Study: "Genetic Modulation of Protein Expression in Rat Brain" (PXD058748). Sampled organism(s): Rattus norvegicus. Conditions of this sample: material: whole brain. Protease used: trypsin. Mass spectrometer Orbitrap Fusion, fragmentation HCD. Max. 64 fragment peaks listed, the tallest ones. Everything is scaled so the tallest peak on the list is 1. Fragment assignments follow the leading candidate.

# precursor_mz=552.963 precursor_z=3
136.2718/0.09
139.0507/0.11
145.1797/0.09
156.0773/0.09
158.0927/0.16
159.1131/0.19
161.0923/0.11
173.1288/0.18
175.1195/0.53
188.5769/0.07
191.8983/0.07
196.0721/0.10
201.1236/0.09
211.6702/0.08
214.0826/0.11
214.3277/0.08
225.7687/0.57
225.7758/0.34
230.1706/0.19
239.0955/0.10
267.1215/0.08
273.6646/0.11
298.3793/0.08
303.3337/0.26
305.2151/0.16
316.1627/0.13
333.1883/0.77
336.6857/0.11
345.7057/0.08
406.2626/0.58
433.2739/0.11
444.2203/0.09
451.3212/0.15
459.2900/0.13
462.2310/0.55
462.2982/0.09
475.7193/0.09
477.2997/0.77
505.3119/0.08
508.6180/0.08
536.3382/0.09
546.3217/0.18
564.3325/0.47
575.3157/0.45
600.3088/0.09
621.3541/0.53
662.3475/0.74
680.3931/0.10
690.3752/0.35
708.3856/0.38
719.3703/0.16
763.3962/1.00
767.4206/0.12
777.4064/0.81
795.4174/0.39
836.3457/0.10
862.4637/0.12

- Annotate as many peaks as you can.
  175.12 [y1] | 333.19 [y3] | 462.23 [y4] | 575.32 [y5] | 662.35 [y6] | 763.40 [y7] | 862.46 [y8] | 406.26 [b1] | 477.30 [b2] | 564.33 [b3] | 621.35 [b4] | 708.39 [b5] | 795.42 [b6] | 158.09 [y1-17] | 316.16 [y3-17] | 444.22 [y4-18] | 459.29 [b2-18] | 546.32 [b3-18] | 690.38 [b5-18] | 777.41 [b6-18] | 536.34 [a3] | 680.39 [a5] | 767.42 [a6] | 173.13 [internal VT-28] | 201.12 [internal VT] | 305.22 [intact tag]

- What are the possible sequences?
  {"(tmtpro)-TASGSSVTSLEGTR": 0.99}